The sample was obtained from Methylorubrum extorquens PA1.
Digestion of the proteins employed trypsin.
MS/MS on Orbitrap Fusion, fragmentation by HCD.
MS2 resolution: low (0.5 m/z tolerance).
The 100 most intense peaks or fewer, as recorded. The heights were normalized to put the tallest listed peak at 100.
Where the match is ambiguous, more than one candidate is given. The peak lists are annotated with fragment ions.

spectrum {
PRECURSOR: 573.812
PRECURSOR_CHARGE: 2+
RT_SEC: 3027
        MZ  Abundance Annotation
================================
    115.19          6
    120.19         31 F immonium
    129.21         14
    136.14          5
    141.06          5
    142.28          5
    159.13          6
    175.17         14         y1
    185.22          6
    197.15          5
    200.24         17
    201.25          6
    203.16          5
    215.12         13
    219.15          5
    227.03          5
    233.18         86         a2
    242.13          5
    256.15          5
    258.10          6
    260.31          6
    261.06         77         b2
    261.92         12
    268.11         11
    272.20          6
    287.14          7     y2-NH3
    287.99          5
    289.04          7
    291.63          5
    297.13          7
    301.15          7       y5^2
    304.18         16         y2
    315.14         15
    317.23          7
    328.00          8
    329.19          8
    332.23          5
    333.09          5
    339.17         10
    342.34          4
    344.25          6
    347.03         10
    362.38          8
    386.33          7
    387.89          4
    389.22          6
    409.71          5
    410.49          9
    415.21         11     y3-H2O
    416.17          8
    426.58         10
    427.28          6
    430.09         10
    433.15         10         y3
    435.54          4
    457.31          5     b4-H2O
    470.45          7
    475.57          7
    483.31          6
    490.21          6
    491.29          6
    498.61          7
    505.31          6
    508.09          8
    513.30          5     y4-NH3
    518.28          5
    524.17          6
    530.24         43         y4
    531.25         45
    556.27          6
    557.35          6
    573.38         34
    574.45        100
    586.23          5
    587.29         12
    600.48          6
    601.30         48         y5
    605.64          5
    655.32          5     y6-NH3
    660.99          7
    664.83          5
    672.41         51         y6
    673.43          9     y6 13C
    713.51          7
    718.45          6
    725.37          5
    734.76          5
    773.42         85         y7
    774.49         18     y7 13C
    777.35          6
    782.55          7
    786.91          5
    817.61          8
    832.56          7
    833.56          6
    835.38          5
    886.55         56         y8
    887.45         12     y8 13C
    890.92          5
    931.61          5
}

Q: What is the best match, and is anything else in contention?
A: LFITAAPEER
Certainty: confident
Runners-up: n/a

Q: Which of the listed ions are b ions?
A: b2.